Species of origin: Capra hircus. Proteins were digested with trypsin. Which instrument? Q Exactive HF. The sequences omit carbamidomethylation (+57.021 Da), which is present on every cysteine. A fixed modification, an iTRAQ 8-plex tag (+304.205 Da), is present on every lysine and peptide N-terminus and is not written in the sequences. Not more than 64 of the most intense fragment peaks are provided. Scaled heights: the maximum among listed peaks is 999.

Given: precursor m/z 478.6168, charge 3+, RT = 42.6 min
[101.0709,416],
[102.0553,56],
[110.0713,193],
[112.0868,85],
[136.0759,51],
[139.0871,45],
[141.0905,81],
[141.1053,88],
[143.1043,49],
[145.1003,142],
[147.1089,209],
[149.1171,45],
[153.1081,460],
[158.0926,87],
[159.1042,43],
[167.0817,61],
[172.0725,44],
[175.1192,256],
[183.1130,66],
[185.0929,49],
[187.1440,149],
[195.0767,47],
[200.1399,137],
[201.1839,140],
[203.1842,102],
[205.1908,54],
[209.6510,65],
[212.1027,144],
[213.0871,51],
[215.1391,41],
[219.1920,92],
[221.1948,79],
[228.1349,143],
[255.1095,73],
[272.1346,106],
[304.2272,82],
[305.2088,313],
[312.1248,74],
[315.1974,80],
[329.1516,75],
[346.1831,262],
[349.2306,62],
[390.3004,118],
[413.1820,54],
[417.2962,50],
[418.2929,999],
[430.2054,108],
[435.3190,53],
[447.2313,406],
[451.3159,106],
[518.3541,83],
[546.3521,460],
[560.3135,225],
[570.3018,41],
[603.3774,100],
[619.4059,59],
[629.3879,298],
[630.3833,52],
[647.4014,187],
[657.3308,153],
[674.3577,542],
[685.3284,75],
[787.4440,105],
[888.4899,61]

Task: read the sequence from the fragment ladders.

Taking the precursor at m/z 478.6168 with its charge of 3+, we get a neutral mass of 1432.829 Da.

From a start of water plus a proton (19.018), the y ions read from the C-terminal end:
y1 175.1192: +156.1014 = R
y3 346.1831: +171.0639 = perhaps G + N (order unknown)
y4 447.2313: +101.0482 = T
y5 560.3135: +113.0822 = L/I
y6 674.3577: +114.0442 = N
y7 787.4440: +113.0863 = L/I
y8 888.4899: +101.0459 = T
Last y -> MH+ (whole peptide): 545.35 = perhaps L/I + Q, after taking off the terminal +304.21 (order unknown)

b ladder as read from the N-terminus, with a proton (1.007) as the base:
b1 418.2929: +417.2856 = L/I with the terminal +304.21
b2 546.3521: +128.0592 = Q
b3 647.4014: +101.0493 = T

These singly charged ions give only part of the sequence: LQTLNLT[171.0639]R. Each L may be isoleucine.

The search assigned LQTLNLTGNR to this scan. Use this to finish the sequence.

171.0639: GN, 171.064 by calculation
The peptide's calculated mass is 1432.830 Da.

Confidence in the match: 0.99
Fragment assignments: [(101.07, "imm. Q"), (112.09, "imm. R-NH3"), (158.09, "y1-NH3"), (172.07, "internal GN"), (175.12, "y1"), (187.14, "internal TL-CO"), (200.14, "internal LN-CO"), (215.14, "internal TL"), (228.13, "internal LN"), (272.13, "y2-NH3"), (329.15, "y3-NH3"), (346.18, "y3"), (390.30, "a1"), (418.29, "b1"), (430.21, "y4-NH3"), (447.23, "y4"), (518.35, "a2"), (546.35, "b2"), (560.31, "y5"), (619.41, "a3"), (629.39, "b3-H2O"), (630.38, "b3-NH3"), (647.40, "b3"), (657.33, "y6-NH3"), (674.36, "y6"), (787.44, "y7"), (888.49, "y8")]